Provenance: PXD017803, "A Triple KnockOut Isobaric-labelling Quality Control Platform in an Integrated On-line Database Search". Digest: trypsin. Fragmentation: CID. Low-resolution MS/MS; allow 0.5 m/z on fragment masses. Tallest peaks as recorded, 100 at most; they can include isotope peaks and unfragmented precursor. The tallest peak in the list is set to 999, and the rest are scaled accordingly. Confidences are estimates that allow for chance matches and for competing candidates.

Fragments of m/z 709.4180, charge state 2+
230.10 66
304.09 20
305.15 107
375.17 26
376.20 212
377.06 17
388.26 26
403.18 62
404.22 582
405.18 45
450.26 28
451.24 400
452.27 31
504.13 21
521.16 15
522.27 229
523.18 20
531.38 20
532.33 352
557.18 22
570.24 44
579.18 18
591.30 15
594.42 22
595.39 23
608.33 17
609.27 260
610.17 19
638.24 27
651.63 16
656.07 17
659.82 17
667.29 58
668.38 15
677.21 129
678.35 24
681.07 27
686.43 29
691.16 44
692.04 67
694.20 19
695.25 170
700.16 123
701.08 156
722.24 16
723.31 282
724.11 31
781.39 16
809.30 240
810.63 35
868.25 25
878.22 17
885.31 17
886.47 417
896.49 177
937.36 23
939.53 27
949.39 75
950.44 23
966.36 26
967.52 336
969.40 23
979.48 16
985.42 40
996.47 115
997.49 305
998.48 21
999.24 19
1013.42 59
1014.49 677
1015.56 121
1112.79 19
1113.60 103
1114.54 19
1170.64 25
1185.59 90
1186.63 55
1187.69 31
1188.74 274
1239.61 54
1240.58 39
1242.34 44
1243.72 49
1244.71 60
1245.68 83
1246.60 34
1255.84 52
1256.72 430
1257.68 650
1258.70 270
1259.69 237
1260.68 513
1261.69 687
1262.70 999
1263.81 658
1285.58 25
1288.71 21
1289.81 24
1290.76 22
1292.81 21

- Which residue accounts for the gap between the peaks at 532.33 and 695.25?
  The separation is 162.92, consistent with tyrosine (Y) at residue mass 163.06.

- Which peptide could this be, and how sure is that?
  (itraq8)-VQYNSAK(itraq8)
Confidence in the match: 99%

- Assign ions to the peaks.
  1014.49 = y6+; 404.22 = b1+; 886.47 = y5+; 451.24 = y1+; 532.33 = b2+; 967.52 = b6+; 723.31 = y4+; 609.27 = y3+; 809.30 = b4+; 522.27 = y2+; 376.20 = a1+; 896.49 = b5+; 695.25 = b3+; 677.21 = b3-H2O+; 700.16 = parent-H2O++; 1015.56 = y6+ 13C; 996.47 = y6-H2O+; 949.39 = b6-H2O+; 667.29 = a3+; 405.18 = b1+ 13C; 724.11 = y4+ 13C; 452.27 = y1+ 13C; 523.18 = y2+ 13C; 610.17 = y3+ 13C

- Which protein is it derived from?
  NADP-specific glutamate dehydrogenase 1 (GDH1, P07262), residues 64 to 70.